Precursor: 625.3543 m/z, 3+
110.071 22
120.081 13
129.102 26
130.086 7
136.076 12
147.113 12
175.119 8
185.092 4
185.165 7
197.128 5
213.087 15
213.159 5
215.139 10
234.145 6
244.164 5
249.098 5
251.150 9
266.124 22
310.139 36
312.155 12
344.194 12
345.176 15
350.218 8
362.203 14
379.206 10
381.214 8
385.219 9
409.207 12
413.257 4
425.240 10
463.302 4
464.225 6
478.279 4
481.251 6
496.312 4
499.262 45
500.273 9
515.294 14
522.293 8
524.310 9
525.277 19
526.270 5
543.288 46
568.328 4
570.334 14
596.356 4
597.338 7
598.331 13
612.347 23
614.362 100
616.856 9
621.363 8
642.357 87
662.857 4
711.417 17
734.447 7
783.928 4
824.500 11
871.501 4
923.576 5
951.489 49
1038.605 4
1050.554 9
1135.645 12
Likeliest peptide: RVEGTVPPDVLVIHQSK
How sure: firm
Modified residues: none | Chemical formula: C83H140N24O25 | Precursor error: -0.6 ppm | Cleavages seen: 12 of 16 | Measured neutral mass: 1873.041 Da
Peaks accounted for: 110.071 -> imm(H); 120.081 -> b2-NH3 2+; 129.102 -> y1-H2O; 130.086 -> y1-NH3; 147.113 -> y1; 185.092 -> internal PD-CO; 185.165 -> internal VL-CO; 197.128 -> internal VP; 213.087 -> internal PD; 213.159 -> internal VL; 234.145 -> y2; 251.150 -> internal IH; 266.124 -> internal HQ; 310.139 -> internal PPD; 312.155 -> internal PDV; 344.194 -> y3-H2O; 345.176 -> y3-NH3; 350.218 -> internal VIH; 362.203 -> y3; 379.206 -> internal IHQ; 385.219 -> b3; 409.207 -> internal VPPD; 425.240 -> internal PDVL; 463.302 -> internal LVIH; 478.279 -> internal VIHQ; 481.251 -> y4-H2O; 499.262 -> y4; 515.294 -> a5; 522.293 -> internal PPDVL; 524.310 -> internal PDVLV; 525.277 -> b5-H2O; 543.288 -> b5; 568.328 -> y10 2+; 612.347 -> y5; 614.362 -> a6; 616.856 -> y11 2+; 621.363 -> internal PPDVLV; 642.357 -> b6; 711.417 -> y6; 824.500 -> y7; 923.576 -> y8; 951.489 -> b9; 1050.554 -> b10; 1135.645 -> y10

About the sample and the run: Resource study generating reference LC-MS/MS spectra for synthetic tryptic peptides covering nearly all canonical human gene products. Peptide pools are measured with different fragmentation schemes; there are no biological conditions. The sample: run type: standard. The method of fragmentation was HCD. The sample consists of synthetic peptides.